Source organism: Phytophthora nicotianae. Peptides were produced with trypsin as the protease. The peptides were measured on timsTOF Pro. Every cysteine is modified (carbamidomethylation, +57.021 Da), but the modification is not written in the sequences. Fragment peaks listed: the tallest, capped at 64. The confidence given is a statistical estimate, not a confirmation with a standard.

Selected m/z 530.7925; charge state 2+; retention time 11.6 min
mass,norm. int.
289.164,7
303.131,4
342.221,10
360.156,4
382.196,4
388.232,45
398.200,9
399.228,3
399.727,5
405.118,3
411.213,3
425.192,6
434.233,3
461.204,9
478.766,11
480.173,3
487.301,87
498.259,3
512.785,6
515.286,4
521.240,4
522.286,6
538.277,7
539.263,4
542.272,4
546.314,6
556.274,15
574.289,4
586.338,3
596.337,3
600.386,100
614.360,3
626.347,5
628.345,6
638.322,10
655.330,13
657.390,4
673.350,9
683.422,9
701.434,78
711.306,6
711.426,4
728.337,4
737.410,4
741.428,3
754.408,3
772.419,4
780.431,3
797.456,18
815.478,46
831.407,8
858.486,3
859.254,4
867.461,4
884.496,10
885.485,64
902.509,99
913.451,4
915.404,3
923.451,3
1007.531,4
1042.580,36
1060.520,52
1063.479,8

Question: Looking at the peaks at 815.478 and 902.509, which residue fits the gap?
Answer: The separation is 87.031, consistent with serine (S) at residue mass 87.032.

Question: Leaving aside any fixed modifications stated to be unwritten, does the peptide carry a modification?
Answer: Negative.

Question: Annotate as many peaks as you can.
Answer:
289.16,y3
303.13,internal-SNT
360.16,b4
388.23,y4
399.73,y8-NH3²⁺
461.20,b5
478.77,y10-NH3²⁺
487.30,y5
522.29,parent-NH3²⁺
556.27,b6-H2O
574.29,b6
600.39,y6
673.35,b7
683.42,y7-H2O
701.43,y7
754.41,b8-H2O
772.42,b8
815.48,y8
884.50,y9-H2O
885.49,y9-NH3
902.51,y9

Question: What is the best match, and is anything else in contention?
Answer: SASNTLVVGGR [99%]

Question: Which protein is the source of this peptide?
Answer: Voltage-dependent anion-selective channel protein (L914_15470, W2MP03), residues 214 to 224; the same sequence is also encoded elsewhere (other genes: 1).

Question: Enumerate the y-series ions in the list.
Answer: y3, y4, y5, y6, y7, y8 and y9.

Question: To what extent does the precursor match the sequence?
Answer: Against the calculated m/z of 530.7909, the error is +3.0 ppm.